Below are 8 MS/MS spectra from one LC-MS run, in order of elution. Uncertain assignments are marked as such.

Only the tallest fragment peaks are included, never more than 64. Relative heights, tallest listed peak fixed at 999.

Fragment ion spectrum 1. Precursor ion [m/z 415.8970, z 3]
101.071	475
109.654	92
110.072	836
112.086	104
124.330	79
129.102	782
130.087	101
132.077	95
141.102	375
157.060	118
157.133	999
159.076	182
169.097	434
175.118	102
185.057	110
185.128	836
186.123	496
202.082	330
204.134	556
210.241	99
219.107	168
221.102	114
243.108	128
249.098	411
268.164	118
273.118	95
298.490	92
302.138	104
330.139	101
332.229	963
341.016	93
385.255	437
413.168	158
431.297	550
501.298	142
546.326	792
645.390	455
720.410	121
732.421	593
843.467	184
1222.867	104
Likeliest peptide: IASNQSVDVKK(cam) (prob. 50%); IASNQSVDVK(cam)K (prob. 25%)
Localization is not certain.
Peak assignments for the leading candidate:
| m/z | ion |
|---|---|
| 204.134 | y1 |
| 332.229 | y2 |
| 431.297 | y3 |
| 546.326 | y4 |
| 645.390 | y5 |
| 732.421 | y6 |
| 185.128 | b2 |
| 186.123 | y1-18 |
| 157.133 | a2 |
| 159.076 | internal AS |
| 202.082 | internal SN |
| 243.108 | internal NQ |
| 273.118 | internal ASN |
| 330.139 | internal SNQ |
| 101.071 | imm. Q |

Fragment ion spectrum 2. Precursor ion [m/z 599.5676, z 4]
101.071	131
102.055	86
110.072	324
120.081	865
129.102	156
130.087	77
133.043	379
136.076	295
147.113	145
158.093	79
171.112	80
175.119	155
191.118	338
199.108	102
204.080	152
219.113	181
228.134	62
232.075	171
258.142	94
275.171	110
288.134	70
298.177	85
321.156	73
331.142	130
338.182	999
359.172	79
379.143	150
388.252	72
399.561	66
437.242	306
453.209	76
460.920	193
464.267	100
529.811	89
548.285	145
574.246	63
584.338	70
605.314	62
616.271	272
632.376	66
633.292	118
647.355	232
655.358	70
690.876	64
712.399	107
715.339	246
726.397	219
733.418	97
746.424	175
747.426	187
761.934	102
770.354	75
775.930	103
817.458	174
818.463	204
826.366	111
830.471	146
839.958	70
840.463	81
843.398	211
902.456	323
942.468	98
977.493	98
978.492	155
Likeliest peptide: TRVVSYRVPHNAAVQVYDYR at M+2 (prob. 99%)
Mods: none; Chemical formula: C107H165N33O30; Bonds covered: 10 of 19
Peak assignments:
| m/z | ion |
|---|---|
| 175.119 | y1 |
| 338.182 | y2 |
| 453.209 | y3 |
| 616.271 | y4 |
| 715.339 | y5 |
| 843.398 | y6 |
| 942.468 | y7 |
| 529.811 | b9^2 |
| 655.358 | b11^2 |
| 437.242 | b11^3 |
| 690.876 | b12^2 |
| 460.920 | b12^3 |
| 726.397 | b13^2 |
| 775.930 | b14^2 |
| 839.958 | b15^2 |
| 158.093 | y1-17 |
| 321.156 | y2-17 |
| 826.366 | y6-17 |
| 101.071 | imm. Q |
| 110.072 | imm. H |
| 136.076 | imm. Y |
| 840.463 | b15^2 isotope |

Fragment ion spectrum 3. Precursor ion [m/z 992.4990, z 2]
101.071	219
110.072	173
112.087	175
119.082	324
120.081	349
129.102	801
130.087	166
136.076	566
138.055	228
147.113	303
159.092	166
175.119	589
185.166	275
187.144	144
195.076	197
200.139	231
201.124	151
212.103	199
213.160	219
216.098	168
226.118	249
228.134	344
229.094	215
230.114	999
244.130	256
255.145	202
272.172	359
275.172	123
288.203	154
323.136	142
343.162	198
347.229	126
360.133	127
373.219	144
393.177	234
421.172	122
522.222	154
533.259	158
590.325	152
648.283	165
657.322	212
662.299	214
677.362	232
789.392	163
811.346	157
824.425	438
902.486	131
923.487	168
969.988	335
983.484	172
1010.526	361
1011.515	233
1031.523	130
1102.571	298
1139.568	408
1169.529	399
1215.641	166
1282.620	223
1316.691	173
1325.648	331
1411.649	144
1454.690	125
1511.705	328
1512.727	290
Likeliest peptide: TQYEQTLAELNRYTPR at M+1 (prob. 90%)
Mods: none; Chemical formula: C86H135N25O29; Bonds covered: 6 of 15
Peak assignments:
| m/z | ion |
|---|---|
| 175.119 | y1 |
| 272.172 | y2 |
| 373.219 | y3 |
| 230.114 | b2 |
| 393.177 | b3 |
| 522.222 | b4 |
| 255.145 | y2-17 |
| 902.486 | y7-17 |
| 1031.523 | y8-17 |
| 1102.571 | y9-17 |
| 1215.641 | y10-17 |
| 1316.691 | y11-17 |
| 212.103 | b2-18 |
| 983.484 | precursor-17^2 |
| 421.172 | internal QYE |
| 101.071 | imm. Q |
| 112.087 | imm. R-17 |
| 136.076 | imm. Y |

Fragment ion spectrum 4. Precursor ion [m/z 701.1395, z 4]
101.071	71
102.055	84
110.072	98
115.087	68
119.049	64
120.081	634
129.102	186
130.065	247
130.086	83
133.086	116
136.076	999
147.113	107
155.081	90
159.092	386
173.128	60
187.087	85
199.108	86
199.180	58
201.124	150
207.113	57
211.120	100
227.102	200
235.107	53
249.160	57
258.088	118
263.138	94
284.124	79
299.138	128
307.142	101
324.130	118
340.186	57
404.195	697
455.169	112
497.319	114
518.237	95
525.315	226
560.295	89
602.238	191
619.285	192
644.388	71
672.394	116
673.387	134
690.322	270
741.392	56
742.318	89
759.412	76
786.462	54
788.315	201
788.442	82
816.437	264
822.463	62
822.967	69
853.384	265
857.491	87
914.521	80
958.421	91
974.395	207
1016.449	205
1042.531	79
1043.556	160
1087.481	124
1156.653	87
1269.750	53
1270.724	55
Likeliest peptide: ARPSLFSGPELSTSVLLEQILRPC(cam)K at M+3 (prob. 99%)
Mods: carbamidomethylation on C24; Chemical formula: C124H208N34O37S; Bonds covered: 16 of 24
Peak assignments:
| m/z | ion |
|---|---|
| 147.113 | y1 |
| 307.142 | y2 |
| 404.195 | y3 |
| 560.295 | y4 |
| 673.387 | y5 |
| 786.462 | y6 |
| 914.521 | y7 |
| 1043.556 | y8 |
| 1156.653 | y9 |
| 1269.750 | y10 |
| 822.463 | y14^2 |
| 525.315 | b5 |
| 672.394 | b6 |
| 759.412 | b7 |
| 816.437 | b8 |
| 1042.531 | b10 |
| 129.102 | y1-18 |
| 130.086 | y1-17 |
| 211.120 | b2-17 |
| 741.392 | b7-18 |
| 497.319 | a5 |
| 644.388 | a6 |
| 788.442 | a8 |
| 284.124 | internal GPE |
| 340.186 | internal PEL |
| 101.071 | imm. Q |
| 102.055 | imm. E |
| 120.081 | imm. F |
| 822.967 | y14^2 isotope |

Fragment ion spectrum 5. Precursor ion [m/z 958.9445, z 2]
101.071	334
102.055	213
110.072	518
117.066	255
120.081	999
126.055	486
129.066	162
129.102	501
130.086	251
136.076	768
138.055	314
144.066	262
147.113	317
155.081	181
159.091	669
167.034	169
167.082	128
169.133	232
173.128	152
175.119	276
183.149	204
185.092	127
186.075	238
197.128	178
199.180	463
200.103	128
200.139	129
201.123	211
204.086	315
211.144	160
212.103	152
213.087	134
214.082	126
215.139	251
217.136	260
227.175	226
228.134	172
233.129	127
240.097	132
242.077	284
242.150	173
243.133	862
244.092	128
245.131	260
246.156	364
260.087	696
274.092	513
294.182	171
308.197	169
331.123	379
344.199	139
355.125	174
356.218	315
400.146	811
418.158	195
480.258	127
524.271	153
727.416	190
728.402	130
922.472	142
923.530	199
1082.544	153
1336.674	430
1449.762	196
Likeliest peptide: (cam)-SDASYPPITDWFWFK (prob. 70%)
Peak assignments:
| m/z | ion |
|---|---|
| 147.113 | y1 |
| 294.182 | y2 |
| 480.258 | y3 |
| 1336.674 | y10 |
| 260.087 | b2 |
| 331.123 | b3 |
| 418.158 | b4 |
| 129.102 | y1-18 |
| 130.086 | y1-17 |
| 242.077 | b2-18 |
| 400.146 | b4-18 |
| 117.066 | a1 |
| 308.197 | internal PPI |
| 524.271 | internal PPITD |
| 120.081 | imm. F |
| 136.076 | imm. Y |
| 159.091 | imm. W |

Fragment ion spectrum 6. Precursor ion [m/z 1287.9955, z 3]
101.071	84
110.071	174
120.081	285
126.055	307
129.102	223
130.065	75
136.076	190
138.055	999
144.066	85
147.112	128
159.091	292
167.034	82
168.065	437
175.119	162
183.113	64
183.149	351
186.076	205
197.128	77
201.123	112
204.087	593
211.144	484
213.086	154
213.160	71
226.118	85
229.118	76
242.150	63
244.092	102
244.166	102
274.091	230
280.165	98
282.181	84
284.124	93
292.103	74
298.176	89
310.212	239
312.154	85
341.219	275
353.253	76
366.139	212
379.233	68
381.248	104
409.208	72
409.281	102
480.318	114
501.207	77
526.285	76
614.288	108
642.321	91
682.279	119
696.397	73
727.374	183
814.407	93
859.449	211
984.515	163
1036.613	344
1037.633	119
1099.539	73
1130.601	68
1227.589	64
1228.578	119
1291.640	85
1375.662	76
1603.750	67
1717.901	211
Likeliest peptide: DRNDLLSGIDEFLDQVTVLPPGEWDPSIRIEPPK at M+1 (prob. 90%)
Mods: none; Chemical formula: C173H270N44O56; Bonds covered: 14 of 33
Peak assignments:
| m/z | ion |
|---|---|
| 147.112 | y1 |
| 244.166 | y2 |
| 341.219 | y3 |
| 1036.613 | y9 |
| 1717.901 | y15 |
| 859.449 | y15^2 |
| 501.207 | b4 |
| 614.288 | b5 |
| 727.374 | b6 |
| 814.407 | b7 |
| 984.515 | b9 |
| 1099.539 | b10 |
| 1228.578 | b11 |
| 1375.662 | b12 |
| 1603.750 | b14 |
| 129.102 | y1-18 |
| 280.165 | internal PSI-18 |
| 284.124 | internal PGE |
| 298.176 | internal PSI |
| 310.212 | internal VLP |
| 682.279 | internal PPGEWD |
| 101.071 | imm. Q |
| 120.081 | imm. F |
| 159.091 | imm. W |

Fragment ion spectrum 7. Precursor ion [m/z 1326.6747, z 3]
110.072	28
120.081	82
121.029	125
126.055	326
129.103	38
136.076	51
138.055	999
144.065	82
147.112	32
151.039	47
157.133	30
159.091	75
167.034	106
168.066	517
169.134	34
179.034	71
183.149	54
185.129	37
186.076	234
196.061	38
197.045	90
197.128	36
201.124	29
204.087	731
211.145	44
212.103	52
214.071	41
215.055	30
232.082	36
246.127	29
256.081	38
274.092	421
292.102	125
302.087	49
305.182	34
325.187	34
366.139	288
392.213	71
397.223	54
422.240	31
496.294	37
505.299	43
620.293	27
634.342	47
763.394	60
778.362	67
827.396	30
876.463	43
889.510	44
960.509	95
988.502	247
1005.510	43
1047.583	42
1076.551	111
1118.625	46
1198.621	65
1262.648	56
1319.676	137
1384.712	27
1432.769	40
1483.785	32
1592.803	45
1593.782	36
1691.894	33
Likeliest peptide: NRYWGTPIPLWVSEDLEEVVC(cam)IGSVAELEELSGTK at M+2 (prob. 90%)
Mods: carbamidomethylation on C21; Chemical formula: C178H275N43O58S; Bonds covered: 19 of 34
Peak assignments:
| m/z | ion |
|---|---|
| 147.112 | y1 |
| 305.182 | y3 |
| 392.213 | y4 |
| 505.299 | y5 |
| 634.342 | y6 |
| 763.394 | y7 |
| 876.463 | y8 |
| 1005.510 | y9 |
| 1076.551 | y10 |
| 1262.648 | y12 |
| 1319.676 | y13 |
| 1432.769 | y14 |
| 1592.803 | y15 |
| 620.293 | b4 |
| 778.362 | b6 |
| 988.502 | b8 |
| 1198.621 | b10 |
| 1384.712 | b11 |
| 1483.785 | b12 |
| 129.103 | y1-18 |
| 960.509 | a8 |
| 397.223 | internal PLW |
| 496.294 | internal PLWV |
| 136.076 | imm. Y |
| 159.091 | imm. W |

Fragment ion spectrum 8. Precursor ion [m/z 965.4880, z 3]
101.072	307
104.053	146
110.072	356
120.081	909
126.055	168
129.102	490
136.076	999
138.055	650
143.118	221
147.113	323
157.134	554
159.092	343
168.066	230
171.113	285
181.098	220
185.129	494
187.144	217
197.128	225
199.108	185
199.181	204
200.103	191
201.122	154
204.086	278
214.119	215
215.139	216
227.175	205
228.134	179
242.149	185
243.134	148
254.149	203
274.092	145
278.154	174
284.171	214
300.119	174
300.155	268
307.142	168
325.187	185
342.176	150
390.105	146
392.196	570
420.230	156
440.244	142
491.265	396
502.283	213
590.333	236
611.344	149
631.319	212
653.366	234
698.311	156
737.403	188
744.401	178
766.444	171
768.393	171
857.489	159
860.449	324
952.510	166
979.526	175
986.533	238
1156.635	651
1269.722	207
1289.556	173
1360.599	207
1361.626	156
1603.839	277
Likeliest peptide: VGFQSFLSLVAGLTIAC(cam)NDYFVVNMK at M+1 (prob. 85%)
Mods: carbamidomethylation on C17; Chemical formula: C133H205N31O37S2; Bonds covered: 9 of 25
Peak assignments:
| m/z | ion |
|---|---|
| 147.113 | y1 |
| 278.154 | y2 |
| 392.196 | y3 |
| 491.265 | y4 |
| 590.333 | y5 |
| 737.403 | y6 |
| 1289.556 | y10 |
| 1360.599 | y11 |
| 979.526 | b9 |
| 129.102 | a2 |
| 228.134 | internal VAG |
| 242.149 | internal AGL |
| 390.105 | internal C(cam)ND |
| 101.072 | imm. Q |
| 104.053 | imm. M |
| 120.081 | imm. F |
| 136.076 | imm. Y |

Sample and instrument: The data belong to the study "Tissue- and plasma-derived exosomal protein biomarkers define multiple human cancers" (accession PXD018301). Organisms in this study: Homo sapiens and Mus musculus. The study profiles the proteome of exosomes and exomeres from cancer cell lines, tissue explants, plasma and other bodily fluids to find pan-exosome markers and cancer-specific exosomal protein biomarkers. Sample conditions: strain: Pan02 (pancreatic cancer cell line); material: exosomes from cell culture supernatant; extract: sequential ultracentrifugation, tryptic digest. Protease: trypsin. The data were collected using HCD fragmentation.